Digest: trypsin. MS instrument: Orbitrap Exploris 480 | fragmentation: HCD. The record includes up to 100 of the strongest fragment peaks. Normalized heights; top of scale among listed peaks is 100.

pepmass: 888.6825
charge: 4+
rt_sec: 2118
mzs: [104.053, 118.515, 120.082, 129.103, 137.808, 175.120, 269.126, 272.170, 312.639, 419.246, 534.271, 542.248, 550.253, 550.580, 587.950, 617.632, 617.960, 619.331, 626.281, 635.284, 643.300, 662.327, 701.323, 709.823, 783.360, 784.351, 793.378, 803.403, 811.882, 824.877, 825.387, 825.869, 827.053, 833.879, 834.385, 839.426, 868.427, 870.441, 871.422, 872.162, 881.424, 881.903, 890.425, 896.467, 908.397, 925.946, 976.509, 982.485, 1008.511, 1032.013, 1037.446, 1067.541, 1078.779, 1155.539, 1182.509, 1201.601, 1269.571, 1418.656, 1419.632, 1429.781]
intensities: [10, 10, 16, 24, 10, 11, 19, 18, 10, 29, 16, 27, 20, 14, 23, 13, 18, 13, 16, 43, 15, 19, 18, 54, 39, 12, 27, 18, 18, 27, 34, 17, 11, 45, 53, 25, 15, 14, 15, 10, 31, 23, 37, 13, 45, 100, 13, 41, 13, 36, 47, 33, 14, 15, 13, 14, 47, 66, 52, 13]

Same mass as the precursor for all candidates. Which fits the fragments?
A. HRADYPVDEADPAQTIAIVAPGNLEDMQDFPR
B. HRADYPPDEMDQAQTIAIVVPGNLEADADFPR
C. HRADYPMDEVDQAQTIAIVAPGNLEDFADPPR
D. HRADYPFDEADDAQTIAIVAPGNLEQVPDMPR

A, HRADYPVDEADPAQTIAIVAPGNLEDMQDFPR.

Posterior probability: 0.99
Matched peaks:
imm(M) 104.053
imm(F) 120.082
y1 175.120
internal PGN 269.126
y2 272.170
y3 419.246
y4 534.271
b9++ 542.248
b17+++ 617.632
b11-H2O++ 626.281
b11++ 635.284
b5 643.300
y5 662.327
y12-NH3++ 701.323
y12++ 709.823
b14++ 783.360
y6 793.378
b15-H2O++ 824.877
b15++ 833.879
b15++ M+1 834.385
b7 839.426
b16-H2O++ 881.424
b16-NH3++ 881.903
b16++ 890.425
y7 908.397
b17++ 925.946
b18++ 982.485
b19++ 1032.013
y8 1037.446
b20++ 1067.541
b23++ 1201.601
b11 1269.571
y12 1418.656
b13-H2O 1419.632